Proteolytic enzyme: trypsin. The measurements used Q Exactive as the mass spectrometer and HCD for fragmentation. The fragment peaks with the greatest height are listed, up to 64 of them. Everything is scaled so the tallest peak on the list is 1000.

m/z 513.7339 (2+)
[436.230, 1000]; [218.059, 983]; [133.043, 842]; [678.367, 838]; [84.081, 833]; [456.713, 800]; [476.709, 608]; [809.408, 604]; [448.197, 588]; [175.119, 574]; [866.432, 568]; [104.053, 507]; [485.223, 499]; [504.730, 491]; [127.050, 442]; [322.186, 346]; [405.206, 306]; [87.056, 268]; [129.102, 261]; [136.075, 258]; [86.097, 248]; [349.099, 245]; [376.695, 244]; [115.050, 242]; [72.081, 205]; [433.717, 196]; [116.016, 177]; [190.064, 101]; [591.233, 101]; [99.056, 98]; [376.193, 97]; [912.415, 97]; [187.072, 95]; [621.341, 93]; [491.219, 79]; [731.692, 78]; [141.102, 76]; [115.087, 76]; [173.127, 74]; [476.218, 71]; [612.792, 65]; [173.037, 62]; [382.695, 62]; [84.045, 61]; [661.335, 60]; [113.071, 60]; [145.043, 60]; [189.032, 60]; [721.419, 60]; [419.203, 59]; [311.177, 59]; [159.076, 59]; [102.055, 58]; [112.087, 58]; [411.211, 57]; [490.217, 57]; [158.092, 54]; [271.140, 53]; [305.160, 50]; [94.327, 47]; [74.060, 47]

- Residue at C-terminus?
  Arginine, symbol R.

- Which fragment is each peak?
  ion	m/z
y1 +R	175.119
y2 +F	322.186
y3 +N	436.230
y4 +K(gg)	678.367
y5 +M	809.408
y5++	405.206
y6 +G	866.432
y6++	433.717
b2 +C(cam)G	218.059
b3 +M	349.099
b4 +K(gg)	591.233
y1-NH3	158.092
y2-NH3	305.160
y3-NH3	419.203
y4-NH3	661.335
a1	133.043
a2	190.064
prec-H2O++	504.730
Imm-N	87.056
Imm-M	104.053
Imm-R-NH3	112.087

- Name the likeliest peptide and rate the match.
  C(cam)GMK(gg)NFR - confident

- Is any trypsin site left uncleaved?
  No missed cleavages.